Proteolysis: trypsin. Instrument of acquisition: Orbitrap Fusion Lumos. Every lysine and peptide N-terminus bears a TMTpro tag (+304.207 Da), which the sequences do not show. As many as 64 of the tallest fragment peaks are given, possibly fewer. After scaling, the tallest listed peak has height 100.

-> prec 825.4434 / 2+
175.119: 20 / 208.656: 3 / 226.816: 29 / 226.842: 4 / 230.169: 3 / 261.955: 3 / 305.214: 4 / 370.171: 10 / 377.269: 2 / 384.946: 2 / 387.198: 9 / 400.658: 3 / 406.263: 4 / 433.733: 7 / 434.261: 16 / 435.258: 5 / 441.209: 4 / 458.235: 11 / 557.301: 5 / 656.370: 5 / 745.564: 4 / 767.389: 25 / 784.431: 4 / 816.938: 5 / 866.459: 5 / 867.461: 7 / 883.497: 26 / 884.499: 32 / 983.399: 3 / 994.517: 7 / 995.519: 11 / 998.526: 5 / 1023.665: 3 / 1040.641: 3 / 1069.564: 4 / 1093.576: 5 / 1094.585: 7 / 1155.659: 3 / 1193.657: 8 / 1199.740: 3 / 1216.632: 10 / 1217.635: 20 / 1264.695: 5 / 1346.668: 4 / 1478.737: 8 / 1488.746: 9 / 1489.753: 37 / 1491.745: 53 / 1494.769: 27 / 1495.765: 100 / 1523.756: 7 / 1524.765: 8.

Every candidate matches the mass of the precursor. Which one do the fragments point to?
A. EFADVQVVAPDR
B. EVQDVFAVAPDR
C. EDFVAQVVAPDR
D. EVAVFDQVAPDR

A. Tally of matched b and y ions: 15 for A, 7 for B, 11 for C and 7 for D.

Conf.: confident
Explained peaks: 175.119 y1 | 387.198 y3 | 458.235 y4 | 557.301 y5 | 656.370 y6 | 784.431 y7 | 883.497 y8 | 998.526 y9 | 1069.564 y10 | 1216.632 y11 | 434.261 b1 | 767.389 b4 | 866.459 b5 | 994.517 b6 | 1093.576 b7 | 370.171 y3-NH3 | 441.209 y4-NH3 | 406.263 a1 | 816.938 parent-NH3^2+ | 305.214 cleaved tag | 1094.585 b7 iso1